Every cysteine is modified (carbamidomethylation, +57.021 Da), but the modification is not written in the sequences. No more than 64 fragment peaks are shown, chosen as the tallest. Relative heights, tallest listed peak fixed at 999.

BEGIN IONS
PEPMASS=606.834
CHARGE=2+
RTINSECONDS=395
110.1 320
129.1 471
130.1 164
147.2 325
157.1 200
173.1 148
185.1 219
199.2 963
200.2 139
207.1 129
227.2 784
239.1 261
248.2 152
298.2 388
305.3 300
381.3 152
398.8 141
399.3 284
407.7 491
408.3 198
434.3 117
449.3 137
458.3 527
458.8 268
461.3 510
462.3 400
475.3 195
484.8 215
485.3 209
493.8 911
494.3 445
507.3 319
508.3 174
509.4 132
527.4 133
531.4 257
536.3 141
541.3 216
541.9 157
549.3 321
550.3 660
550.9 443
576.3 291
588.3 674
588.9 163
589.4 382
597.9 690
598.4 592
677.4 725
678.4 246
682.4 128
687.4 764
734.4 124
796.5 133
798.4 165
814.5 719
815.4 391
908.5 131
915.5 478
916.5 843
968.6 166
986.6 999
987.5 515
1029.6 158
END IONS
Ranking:
* LLATHTDGVGTK [near certain]
Modified residues: none
Chemical formula: C52H89N15O18
Share of listed intensity explained: 57%
Cleavages seen: 10 of 11
Source protein: Phosphoribosylformylglycinamidine cyclo-ligase (purM, A9A265)
Location: 56-67
Protein's organism: Nitrosopumilus maritimus
Stretches of unproven order: G8-V9
Peak annotations: 110.1 is Imm-H, 129.1 is y1-H2O, 147.2 is y1, 199.2 is a2, 227.2 is b2, 248.2 is y2, 298.2 is b3, 305.3 is y3, 381.3 is b4-H2O, 399.3 is b4, 407.7 is y8²⁺, 458.3 is y9²⁺, 461.3 is y5, 493.8 is y10²⁺, 536.3 is b5, 550.3 is y11²⁺, 576.3 is y6, 597.9 is precursor-H2O²⁺, 677.4 is y7, 678.4 is y7 M+1, 734.4 is b7-H2O, 796.5 is y8-H2O, 814.5 is y8, 815.4 is y8 M+1, 908.5 is b9, 915.5 is y9, 968.6 is y10-H2O, 986.6 is y10, 987.5 is y10 M+1

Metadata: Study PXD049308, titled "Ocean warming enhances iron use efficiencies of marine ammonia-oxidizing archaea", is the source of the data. The origin of the sample is Nitrosopumilus maritimus SCM1. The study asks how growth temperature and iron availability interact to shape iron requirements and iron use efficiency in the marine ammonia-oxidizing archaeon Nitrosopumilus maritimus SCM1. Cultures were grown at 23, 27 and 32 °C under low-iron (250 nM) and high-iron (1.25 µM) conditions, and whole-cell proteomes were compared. Mid-exponential cells; proteins extracted by modified bead-beating method, trypsin digested; LC-MS/MS on Dionex nanoLC coupled to Thermo Orbitrap Fusion. The enzyme used for digestion was trypsin. The measurements were made on Orbitrap Fusion. Expect fragment mass errors of up to 0.5 m/z.